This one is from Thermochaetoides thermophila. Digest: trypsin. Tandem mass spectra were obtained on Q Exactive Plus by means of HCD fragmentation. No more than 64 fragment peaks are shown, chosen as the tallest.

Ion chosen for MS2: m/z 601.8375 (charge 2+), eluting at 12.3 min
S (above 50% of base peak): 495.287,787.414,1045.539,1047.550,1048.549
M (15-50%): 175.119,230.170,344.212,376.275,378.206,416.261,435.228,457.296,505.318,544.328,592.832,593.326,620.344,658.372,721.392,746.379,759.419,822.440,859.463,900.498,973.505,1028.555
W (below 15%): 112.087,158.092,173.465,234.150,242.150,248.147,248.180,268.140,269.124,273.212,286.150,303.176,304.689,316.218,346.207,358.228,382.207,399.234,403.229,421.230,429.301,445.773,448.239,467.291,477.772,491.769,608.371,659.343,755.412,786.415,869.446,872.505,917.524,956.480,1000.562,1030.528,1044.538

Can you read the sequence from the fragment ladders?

At charge 2+, a precursor m/z of 601.8375 gives a neutral mass of 1201.660 Da.

y series, C-terminal residue first, counted from water plus a proton (19.018):
y1 175.119: +156.101 = R
y2 303.176: +128.057 = Q
y3 416.261: +113.085 = L/I
y ion 659.343: +243.082 = a gap, perhaps D + Q, or E + N, or G + W
y ion 746.379: +87.036 = S
y ion 859.463: +113.084 = L/I
Difference between MH+ and the last y ion: 343.20 = N with the terminal +229.16

Stepping through the b ions from the N-terminus, beginning from a proton (1.007):
b1 344.212: +343.205 = N with the terminal +229.16
b2 457.296: +113.084 = L/I
b3 544.328: +87.032 = S
b ion 658.372: +114.044 = maybe N, or G + G
b ion 787.414: +129.042 = E
b ion 900.498: +113.084 = L/I
b ion 1028.555: +128.057 = Q
The gap from the last b ion to the whole peptide (MH+, less water) is 156.10, which corresponds to R

That gives (+229.16)-NLS[gap 114.044]ELQR; these steps do not settle the rest. Read L as L or I.

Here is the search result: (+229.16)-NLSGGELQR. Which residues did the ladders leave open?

Gap 114.044 -> GG (114.043)
Its calculated mass is 1201.662 Da, and the precursor gives 1201.660.

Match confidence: very high, 99%
Assigned peaks:
175.12  y1
303.18  y2
416.26  y3
659.34  y6
746.38  y7
859.46  y8
344.21  b1
457.30  b2
544.33  b3
658.37  b5
787.41  b6
900.50  b7
1028.56  b8
158.09  y1-NH3
286.15  y2-NH3
399.23  y3-NH3
421.23  y8-H2O++
316.22  a1
429.30  a2
759.42  a6
872.51  a7
1000.56  a8
592.83  precursor-H2O++
593.33  precursor-NH3++
242.15  int LQ
112.09  imm(R-NH3)
230.17  cleaved tag